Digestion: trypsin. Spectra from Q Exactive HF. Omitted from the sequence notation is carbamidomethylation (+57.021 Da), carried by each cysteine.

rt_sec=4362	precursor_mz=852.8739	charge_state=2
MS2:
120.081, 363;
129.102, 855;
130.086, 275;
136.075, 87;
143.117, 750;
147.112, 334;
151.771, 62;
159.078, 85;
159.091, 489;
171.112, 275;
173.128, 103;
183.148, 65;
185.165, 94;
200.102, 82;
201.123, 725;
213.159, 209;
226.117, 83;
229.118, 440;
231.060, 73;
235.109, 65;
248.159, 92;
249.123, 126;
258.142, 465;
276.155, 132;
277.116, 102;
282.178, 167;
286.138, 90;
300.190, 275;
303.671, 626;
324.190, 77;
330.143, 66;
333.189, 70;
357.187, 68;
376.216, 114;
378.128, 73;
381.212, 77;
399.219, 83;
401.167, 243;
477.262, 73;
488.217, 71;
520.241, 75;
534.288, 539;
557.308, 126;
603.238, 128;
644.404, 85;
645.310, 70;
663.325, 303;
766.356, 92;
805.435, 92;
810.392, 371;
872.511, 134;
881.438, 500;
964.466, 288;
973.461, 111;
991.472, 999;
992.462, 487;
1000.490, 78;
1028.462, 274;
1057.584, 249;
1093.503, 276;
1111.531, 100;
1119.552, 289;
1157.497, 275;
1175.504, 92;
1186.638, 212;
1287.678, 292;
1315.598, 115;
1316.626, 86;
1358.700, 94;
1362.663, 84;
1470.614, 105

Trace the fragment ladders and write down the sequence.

The precursor has m/z 852.8739 and charge 2+, which gives a neutral mass of 1703.733 Da.

y fragments, read from the C-terminus, starting with one water and one proton (19.018):
y1 147.112: +128.094 = K
y2 248.159: +101.047 = T
y? 376.216: +128.057 = possibly Q, or A + G (order not shown)
y? 477.262: +101.046 = T
y? 534.288: +57.026 = G
y? 663.325: +129.037 = E
y? 810.392: +147.067 = F
y? 881.438: +71.046 = A
y? 1028.462: +147.024 = M(+15.99)
y? 1157.497: +129.035 = E
Remaining mass between the last y ion and MH+: 547.24 = unidentified residues

In the b series, reading runs from the N-terminus and begins at a proton (1.007):
b2 171.112: +170.105 = possibly A + V, or G + L/I (order not shown)
b3 286.138: +115.026 = D
b4 401.167: +115.029 = D

b 401.167 plus y 1157.497 differs from the neutral mass plus two protons by 147.08 = F

Combined: [170.105]DDFEM(+15.99)AFEGT[128.057]TK. These steps give only the mass of each gap.

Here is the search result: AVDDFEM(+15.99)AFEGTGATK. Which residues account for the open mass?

170.105 Da is AV, whose residues add up to 170.106.
128.057 Da is GA, whose residues add up to 128.059.
Peptide mass: 1703.735 Da (calculated).

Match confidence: 99%
Matched peaks: F immonium 120.081; y1-H2O 129.102; y1-NH3 130.086; a2 143.117; y1 147.112; b2 171.112; y2 248.159; a3 258.142; b3 286.138; y4 376.216; internal DDF 378.128; b4 401.167; y5 477.262; y6 534.288; y7-H2O 645.310; y7 663.325; y8 810.392; y9 881.438; y10-CH4SO 964.466; y10 1028.462; y11-CH4SO 1093.503; y11 1157.497
Probably co-isolated: EVLGWKPQFDDIEK, charge 2, m/z 852.44; its peaks: b2 229.118; y2 276.155; b4 399.219; y6 766.356; y8 991.472; y11 1362.663